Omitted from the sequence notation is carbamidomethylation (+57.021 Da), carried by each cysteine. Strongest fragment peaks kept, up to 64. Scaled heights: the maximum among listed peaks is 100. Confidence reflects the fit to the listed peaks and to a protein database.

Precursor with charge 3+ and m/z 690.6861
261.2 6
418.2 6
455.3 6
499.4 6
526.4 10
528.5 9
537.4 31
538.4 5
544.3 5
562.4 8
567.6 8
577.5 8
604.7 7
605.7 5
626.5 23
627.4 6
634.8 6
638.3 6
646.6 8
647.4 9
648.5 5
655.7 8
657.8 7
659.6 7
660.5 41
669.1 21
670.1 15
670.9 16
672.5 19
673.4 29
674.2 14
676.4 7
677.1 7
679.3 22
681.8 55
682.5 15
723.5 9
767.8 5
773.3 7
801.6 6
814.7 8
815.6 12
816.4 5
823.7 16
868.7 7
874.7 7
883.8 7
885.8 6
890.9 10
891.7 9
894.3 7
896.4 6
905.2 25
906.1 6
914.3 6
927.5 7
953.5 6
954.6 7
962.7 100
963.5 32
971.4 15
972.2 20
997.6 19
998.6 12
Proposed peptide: GLIRAGQWDYERVTYDK, very high, 99%
Mods: none | Calculated mass: 2069.0330 Da | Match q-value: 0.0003 | Taxon: Bacillus subtilis | Observed mass: 2069.036 Da | Order not fixed by the main ion series: G1-D9, Y10-R12
Fragment matches:
- 499.4: b9(2+)
- 526.4: y4
- 528.5: y8-H2O(2+)
- 537.4: y8(2+)
- 723.5: b12(2+)
- 823.7: b14(2+)
- 905.2: b15(2+)
- 962.7: b16(2+)
- 997.6: b9
- 998.6: b9 isotope

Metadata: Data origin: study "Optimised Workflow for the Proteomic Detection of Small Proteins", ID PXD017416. The sample was prepared from Bacillus subtilis subsp. subtilis str. 168. Cells sonicated; optional small-protein enrichment on 8.5 nm pore styrene-divinylbenzene resin; TCEP/iodoacetamide; digestion with trypsin, Lys-C or Arg-C (RapiGest in main experiment); C18 tips; nanoLC C18 20 cm; top20 CID on Orbitrap Elite or top10 HCD on Q Exactive. Sample details: strain: 168 trp+; material: cells; extract: Lys-C digest; method: LTQ Orbitrap Elite, CID. Proteolysis was carried out with trypsin. Tandem mass spectra were obtained by CID. Low-resolution MS/MS; allow 0.5 m/z on fragment masses.